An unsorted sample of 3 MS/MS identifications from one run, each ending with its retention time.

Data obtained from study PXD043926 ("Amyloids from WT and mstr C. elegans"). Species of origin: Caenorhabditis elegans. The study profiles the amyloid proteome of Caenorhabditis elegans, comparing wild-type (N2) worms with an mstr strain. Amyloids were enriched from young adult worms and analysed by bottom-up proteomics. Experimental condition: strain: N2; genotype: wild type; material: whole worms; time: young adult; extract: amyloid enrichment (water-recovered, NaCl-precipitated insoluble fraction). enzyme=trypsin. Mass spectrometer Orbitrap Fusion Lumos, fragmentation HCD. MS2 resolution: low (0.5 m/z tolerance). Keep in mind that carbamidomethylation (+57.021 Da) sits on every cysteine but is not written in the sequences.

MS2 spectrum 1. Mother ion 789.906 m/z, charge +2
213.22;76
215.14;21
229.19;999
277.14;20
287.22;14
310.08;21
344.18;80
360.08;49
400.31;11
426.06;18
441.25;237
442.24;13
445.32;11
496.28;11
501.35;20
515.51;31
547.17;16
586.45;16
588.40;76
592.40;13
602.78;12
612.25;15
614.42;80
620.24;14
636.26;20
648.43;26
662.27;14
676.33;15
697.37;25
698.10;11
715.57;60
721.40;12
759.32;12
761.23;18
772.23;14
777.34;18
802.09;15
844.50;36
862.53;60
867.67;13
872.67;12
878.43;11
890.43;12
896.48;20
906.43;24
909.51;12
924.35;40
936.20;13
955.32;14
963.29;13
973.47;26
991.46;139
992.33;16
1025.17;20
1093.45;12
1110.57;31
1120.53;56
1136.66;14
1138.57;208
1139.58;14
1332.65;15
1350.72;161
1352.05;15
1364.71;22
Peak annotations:
y2 +PI: 229.19
y3 +D: 344.18
y4 +P: 441.25
y5 +F: 588.40
y12: 1364.71
b2 +LT: 215.14
b5 +GKD: 515.51
b6 +V: 614.42
b7 +T: 715.57
b8 +F: 862.53
b9 +E: 991.46
b10 +F: 1138.57
b12 +PD: 1350.72
b7-H2O: 697.37
b8-H2O: 844.50
b9-H2O: 973.47
b10-H2O: 1120.53
a10: 1110.57
y4 M+1: 442.24
b9 M+1: 992.33
b10 M+1: 1139.58
Call: LTGKDVTFEFPDPI
Confidence in the match: 0.99
tR = 42.8 min

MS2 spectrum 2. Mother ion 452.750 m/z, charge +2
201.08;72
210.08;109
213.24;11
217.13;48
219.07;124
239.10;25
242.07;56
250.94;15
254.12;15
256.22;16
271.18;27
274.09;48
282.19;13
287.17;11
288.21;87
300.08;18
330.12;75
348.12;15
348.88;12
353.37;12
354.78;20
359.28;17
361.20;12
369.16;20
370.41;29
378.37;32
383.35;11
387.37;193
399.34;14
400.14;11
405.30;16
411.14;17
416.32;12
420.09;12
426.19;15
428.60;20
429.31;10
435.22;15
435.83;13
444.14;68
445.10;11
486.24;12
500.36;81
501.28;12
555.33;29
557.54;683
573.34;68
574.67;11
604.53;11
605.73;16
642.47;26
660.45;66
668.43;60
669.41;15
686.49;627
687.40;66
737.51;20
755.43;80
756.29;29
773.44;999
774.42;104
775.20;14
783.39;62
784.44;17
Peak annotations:
y2 +RL: 288.21
y4 +IV: 500.36
y5 +G: 557.54
y6 +E: 686.49
y7 +S: 773.44
b2 +MS: 219.07
y2-NH3: 271.18
y6-H2O: 668.43
b2-H2O: 201.08
b3-H2O: 330.12
y3 or y7^2: 387.37
b7-H2O or y7-H2O: 755.43
y4 M+1: 501.28
y6 M+1: 687.40
y7 M+1: 774.42
Call: MSEGIVRL
Confidence in the match: 0.99
tR = 24.9 min

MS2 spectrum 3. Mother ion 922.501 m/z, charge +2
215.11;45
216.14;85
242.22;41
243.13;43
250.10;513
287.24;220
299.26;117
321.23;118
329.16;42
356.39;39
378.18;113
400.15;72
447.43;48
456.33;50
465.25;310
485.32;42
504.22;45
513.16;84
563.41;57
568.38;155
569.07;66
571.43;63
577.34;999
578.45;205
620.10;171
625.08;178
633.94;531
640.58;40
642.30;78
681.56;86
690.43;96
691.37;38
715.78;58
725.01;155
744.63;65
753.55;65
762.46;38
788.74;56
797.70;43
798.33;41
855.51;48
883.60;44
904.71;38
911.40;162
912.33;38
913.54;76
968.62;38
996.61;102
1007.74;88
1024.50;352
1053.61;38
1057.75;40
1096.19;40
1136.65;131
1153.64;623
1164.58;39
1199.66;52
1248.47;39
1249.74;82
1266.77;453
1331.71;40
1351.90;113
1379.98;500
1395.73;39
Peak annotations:
y2 +AC: 250.10
y3 +A: 321.23
y4 +G: 378.18
y5 +S: 465.25
y12: 1331.71
b3 +QAV: 299.26
b8: 911.40
b9 +I: 1024.50
b10 +E: 1153.64
b10^2: 577.34
b11 +I: 1266.77
b11^2: 633.94
b12 +I: 1379.98
b12^2: 690.43
b9-NH3: 1007.74
b10-NH3: 1136.65
b11-NH3: 1249.74
b11-H2O^2: 625.08
b12-H2O^2: 681.56
a5: 485.32
a8: 883.60
a9: 996.61
a12: 1351.90
b5 or b9^2: 513.16
precursor-H2O^2: 913.54
b8 M+1: 912.33
Call: QAVITRELIEIISGAAC
Confidence in the match: 0.99
tR = 54.1 min